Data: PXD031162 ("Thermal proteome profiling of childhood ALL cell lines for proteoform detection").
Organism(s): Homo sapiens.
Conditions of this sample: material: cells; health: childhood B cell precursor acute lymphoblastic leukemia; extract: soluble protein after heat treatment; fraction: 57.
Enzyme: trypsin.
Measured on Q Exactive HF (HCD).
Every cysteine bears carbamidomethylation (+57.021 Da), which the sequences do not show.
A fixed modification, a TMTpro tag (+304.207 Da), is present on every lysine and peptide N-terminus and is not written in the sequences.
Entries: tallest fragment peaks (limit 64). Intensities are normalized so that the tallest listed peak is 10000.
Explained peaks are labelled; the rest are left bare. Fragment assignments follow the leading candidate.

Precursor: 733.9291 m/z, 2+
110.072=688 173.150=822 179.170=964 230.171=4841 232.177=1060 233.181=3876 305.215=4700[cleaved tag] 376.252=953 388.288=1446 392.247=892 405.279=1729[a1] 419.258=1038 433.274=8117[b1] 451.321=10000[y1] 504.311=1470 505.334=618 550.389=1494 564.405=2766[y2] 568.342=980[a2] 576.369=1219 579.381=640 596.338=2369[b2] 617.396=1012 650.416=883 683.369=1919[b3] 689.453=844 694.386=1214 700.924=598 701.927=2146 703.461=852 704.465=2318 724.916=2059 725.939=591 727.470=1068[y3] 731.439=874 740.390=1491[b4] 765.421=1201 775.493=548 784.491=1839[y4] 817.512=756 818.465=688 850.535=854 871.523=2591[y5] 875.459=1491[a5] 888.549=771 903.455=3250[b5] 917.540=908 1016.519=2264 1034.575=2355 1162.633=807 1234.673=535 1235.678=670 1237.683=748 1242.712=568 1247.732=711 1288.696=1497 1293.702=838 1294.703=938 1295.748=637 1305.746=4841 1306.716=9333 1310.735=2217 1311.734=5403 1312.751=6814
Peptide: QYSGYLK
Confidence: near certain
Modified residues: only the fixed ones
Formula: C56[13C]14H109N11[15N]4O18
Monoisotopic mass: 1465.8426 Da
Precursor error: +0.7 ppm
Bonds covered: 6 of 6
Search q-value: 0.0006
From protein: Lysosomal protective protein (CTSA, P10619)
Residues: 49-55
Organism: Homo sapiens
Stretches of unproven order: none
Probable co-eluting peptide: QALNSVVK, charge 2, m/z 733.96; its peaks: b2 504.31, y2 550.39, b3 617.40, b4 731.44, y5 850.54, b6 917.54